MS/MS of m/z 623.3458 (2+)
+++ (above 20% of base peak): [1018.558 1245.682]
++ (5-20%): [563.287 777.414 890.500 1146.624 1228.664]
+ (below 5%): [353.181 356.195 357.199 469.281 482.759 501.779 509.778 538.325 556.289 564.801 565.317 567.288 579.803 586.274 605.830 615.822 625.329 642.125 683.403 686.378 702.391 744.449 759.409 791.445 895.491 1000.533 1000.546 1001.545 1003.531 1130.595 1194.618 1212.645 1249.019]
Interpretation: VQQLK(+86.04)TEWK
Chance of being right: 90%
Close rivals: -
Chemical formula: C57H92N14O17; Calculated monoisotopic mass: 1244.6765 Da; Precursor mass error: +0.4 ppm; Intensity explained: 79%
Fragment ions: y4 563.29; y5 777.41; y6 890.50; y7 1018.56; y7^2+ 509.78; y8 1146.62; b3 356.20; b4 469.28; b5 683.40; y5-H2O 759.41; y7-H2O 1000.55; y7-NH3 1001.55; y8-H2O^2+ 564.80; b7-H2O 895.49; p 1245.68

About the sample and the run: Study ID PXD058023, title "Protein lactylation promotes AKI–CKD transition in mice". The origin of the sample is Mus musculus. Experimental condition: material: kidney. Digestion was done with trypsin. Recorded on timsTOF Pro. Peaks come from MaxQuant's processed lists, in which most multiply charged fragments are given as 1+.